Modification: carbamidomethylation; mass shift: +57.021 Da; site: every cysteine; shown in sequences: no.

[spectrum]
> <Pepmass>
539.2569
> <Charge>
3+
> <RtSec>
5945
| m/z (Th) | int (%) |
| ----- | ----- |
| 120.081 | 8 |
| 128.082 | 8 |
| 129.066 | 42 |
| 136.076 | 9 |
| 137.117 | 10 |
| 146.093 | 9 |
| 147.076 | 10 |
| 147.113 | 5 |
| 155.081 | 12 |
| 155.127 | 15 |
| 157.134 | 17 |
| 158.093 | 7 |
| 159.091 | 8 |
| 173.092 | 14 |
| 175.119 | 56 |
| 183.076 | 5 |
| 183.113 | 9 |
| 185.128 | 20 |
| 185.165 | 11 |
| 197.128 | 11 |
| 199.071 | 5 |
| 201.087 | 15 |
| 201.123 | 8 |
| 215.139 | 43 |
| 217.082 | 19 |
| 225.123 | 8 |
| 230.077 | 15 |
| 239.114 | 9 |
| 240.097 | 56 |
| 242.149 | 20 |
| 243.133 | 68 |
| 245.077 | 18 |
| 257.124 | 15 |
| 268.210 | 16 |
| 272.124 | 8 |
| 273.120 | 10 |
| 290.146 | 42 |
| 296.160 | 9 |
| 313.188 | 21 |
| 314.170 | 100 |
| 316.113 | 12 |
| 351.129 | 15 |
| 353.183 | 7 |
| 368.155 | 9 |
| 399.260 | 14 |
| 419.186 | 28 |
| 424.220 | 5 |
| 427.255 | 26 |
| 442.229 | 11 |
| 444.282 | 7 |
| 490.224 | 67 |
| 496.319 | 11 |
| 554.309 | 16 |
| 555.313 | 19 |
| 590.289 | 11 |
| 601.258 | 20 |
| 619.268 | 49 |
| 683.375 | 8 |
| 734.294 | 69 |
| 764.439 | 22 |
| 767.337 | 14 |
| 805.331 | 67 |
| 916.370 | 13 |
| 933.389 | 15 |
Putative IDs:
* IQ[Deamidated]ALQQQADEAEDR (probable, 95%)
Elemental formula: C65H106N20O28 | Intensity explained: 69% | Cleavages seen: 12 of 13 | Taxon: Homo sapiens
Assignments: y1 (175.119), y2 (290.146), y3 (419.186), y4 (490.224), y5 (619.268), y6 (734.294), y7 (805.331), y8 (933.389), b2 (243.133), b3 (314.170), b4 (427.255), b5 (555.313), b6 (683.375), y1-NH3 (158.093), y2-NH3 (273.120), y5-H2O (601.258), y8-NH3 (916.370), b2-H2O (225.123), b3-H2O (296.160), a2 (215.139), a4 (399.260), int. AL-CO (157.134), int. Q[Deamidated]A-CO (173.092), int. AL (185.128), int. Q[Deamidated]A (201.087), int. DE-CO (217.082), int. LQ (242.149), int. DE (245.077), int. QQ (257.124), int. ALQ (313.188), int. ADE (316.113), int. Q[Deamidated]ALQ (442.229)

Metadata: The sample was sourced from Homo sapiens. Experimental condition: method: SILAC spike-in standard, Q Exactive LC-MS/MS. Proteins were digested with trypsin. Tandem mass spectra were obtained by HCD.